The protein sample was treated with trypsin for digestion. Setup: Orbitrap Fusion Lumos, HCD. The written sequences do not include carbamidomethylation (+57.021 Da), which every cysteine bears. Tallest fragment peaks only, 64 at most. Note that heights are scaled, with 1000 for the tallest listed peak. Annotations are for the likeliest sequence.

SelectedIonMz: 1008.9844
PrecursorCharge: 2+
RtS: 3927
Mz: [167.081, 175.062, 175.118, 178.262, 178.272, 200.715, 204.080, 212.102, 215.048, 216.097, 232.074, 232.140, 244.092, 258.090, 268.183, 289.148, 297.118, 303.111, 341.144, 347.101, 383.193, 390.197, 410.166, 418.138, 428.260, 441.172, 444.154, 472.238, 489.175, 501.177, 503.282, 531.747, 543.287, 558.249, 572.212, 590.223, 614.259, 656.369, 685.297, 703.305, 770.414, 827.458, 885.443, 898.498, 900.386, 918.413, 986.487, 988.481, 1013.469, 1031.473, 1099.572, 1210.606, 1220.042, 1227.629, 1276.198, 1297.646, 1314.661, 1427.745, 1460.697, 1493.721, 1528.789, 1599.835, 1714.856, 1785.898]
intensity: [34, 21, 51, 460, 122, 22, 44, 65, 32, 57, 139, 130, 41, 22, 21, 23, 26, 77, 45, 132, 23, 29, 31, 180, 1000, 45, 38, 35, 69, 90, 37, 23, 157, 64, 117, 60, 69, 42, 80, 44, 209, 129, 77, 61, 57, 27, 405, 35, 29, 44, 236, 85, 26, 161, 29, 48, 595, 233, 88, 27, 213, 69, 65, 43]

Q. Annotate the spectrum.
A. {"175.12": "y1", "232.14": "y2", "428.26": "y4", "543.29": "y5", "656.37": "y6", "770.41": "y7", "885.44": "y8", "986.49": "y9", "1099.57": "y10", "1227.63": "y11", "1314.66": "y12", "1427.75": "y13", "1528.79": "y14", "1599.84": "y15", "1714.86": "y16", "1785.90": "y17", "232.07": "b2", "303.11": "b3", "418.14": "b4", "489.18": "b5", "590.22": "b6", "703.31": "b7", "1031.47": "b10", "1210.61": "y11-NH3", "1297.65": "y12-NH3", "572.21": "b6-H2O", "685.30": "b7-H2O", "900.39": "b9-H2O", "1013.47": "b10-H2O", "204.08": "a2", "216.10": "internal SQ", "347.10": "internal CAD"}

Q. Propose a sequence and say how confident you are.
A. ACADATLSQITN[Deamidated]NIDPVGR
Probability: 0.98
Not ruled out: none

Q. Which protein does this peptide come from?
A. G protein subunit beta 1 (GNB1, A0A096N6G8, Papio anubis), residues 24 to 42.

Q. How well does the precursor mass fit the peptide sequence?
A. theoretical_mz=1008.9864; error=-2.0 ppm.

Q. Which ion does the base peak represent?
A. Assignment for m/z 428.260: y4, i.e. the last 4 residues (PVGR), charge 1+.

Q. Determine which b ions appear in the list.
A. b2, b3, b4, b5, b6, b7 and b10.